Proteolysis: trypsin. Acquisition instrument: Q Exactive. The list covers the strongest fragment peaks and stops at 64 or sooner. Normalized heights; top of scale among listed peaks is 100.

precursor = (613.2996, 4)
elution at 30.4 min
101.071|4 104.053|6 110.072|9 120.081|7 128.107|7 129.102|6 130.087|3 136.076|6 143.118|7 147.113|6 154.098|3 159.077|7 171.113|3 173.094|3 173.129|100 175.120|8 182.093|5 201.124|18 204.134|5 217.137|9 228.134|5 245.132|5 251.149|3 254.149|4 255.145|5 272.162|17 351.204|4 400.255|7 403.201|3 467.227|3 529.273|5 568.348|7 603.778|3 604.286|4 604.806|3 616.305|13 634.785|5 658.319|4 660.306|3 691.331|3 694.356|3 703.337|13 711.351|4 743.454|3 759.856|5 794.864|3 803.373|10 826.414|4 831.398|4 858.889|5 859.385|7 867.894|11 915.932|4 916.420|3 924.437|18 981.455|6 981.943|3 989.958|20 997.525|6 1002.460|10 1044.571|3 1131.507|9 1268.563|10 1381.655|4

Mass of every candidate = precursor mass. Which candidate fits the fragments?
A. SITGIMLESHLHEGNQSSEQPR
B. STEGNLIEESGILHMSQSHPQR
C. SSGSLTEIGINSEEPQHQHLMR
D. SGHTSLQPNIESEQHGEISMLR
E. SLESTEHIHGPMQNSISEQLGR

A (SITGIMLESHLHEGNQSSEQPR). Matched ions (b and y): 18 for A, 1 for B, 2 for C, 3 for D and 3 for E.

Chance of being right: 99%
Peak labels:
immonium Q: 101.071
immonium M: 104.053
immonium H: 110.072
int GI-CO: 143.118
int TG: 159.077
int GI: 171.113
a2: 173.129
y1: 175.120
b2: 201.124
int IM-CO: 217.137
int IM: 245.132
int HL: 251.149
int ITG-H2O: 254.149
y2-NH3: 255.145
int ITG: 272.162
int TGIM: 403.201
int LESH: 467.227
y4: 529.273
y5: 616.305
y11^2: 634.785
y17^3: 660.306
y12^2: 691.331
y6: 703.337
y13^2: 759.856
y14-NH3^2: 794.864
y14^2: 803.373
y7: 831.398
y15-H2O^2: 858.889
y15-NH3^2: 859.385
y15^2: 867.894
y16-NH3^2: 915.932
y16^2: 924.437
y17^2: 989.958
y9: 1002.460
y10: 1131.507
y11: 1268.563
y12: 1381.655